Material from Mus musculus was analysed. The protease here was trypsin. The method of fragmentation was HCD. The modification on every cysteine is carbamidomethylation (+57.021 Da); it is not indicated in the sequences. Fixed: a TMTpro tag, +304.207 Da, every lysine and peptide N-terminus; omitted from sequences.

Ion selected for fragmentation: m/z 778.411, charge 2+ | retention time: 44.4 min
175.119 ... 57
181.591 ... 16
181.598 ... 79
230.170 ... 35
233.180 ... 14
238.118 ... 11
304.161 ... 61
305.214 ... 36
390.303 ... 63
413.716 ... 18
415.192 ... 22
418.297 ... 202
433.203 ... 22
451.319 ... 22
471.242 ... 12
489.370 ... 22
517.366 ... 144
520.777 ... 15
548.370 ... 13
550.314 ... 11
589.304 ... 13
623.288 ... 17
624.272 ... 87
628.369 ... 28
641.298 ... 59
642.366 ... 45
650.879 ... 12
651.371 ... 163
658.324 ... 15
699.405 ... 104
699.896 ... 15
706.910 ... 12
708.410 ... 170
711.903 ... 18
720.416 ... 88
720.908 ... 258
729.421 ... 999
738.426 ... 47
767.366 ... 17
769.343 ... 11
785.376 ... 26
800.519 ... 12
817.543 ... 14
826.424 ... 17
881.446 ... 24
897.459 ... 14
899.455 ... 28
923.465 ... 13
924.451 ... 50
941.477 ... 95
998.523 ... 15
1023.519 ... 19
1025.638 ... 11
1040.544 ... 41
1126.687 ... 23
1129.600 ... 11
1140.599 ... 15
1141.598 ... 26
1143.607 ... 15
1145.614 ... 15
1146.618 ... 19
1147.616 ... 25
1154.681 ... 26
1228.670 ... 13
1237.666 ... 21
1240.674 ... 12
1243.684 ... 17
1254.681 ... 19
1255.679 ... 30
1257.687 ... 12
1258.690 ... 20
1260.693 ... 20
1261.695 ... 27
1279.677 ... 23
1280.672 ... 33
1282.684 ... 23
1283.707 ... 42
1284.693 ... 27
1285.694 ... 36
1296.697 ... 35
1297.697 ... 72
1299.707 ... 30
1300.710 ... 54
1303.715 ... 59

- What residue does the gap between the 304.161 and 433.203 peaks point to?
  Observed difference: 129.042. Matching residue: glutamate (E). Residue mass: 129.043.

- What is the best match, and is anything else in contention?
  {"LVPSVS(+79.97)REER": "98%"}

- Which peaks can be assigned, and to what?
  - y1, 175.119
- y2, 304.161
- tag ion, 305.214
- a1, 390.303
- y3-H2O, 415.192
- b1, 418.297
- y3, 433.203
- y8-H3PO4^2, 471.242
- a2, 489.370
- b2, 517.366
- y9-H3PO4^2, 520.777
- y4, 589.304
- b9-H3PO4^2, 642.366
- y5-H3PO4, 658.324
- precursor-H3PO4^2, 729.421
- b5, 800.519
- y8-H3PO4, 941.477
- b7-H3PO4, 1025.638
- y9-H3PO4, 1040.544
- b8-H3PO4, 1154.681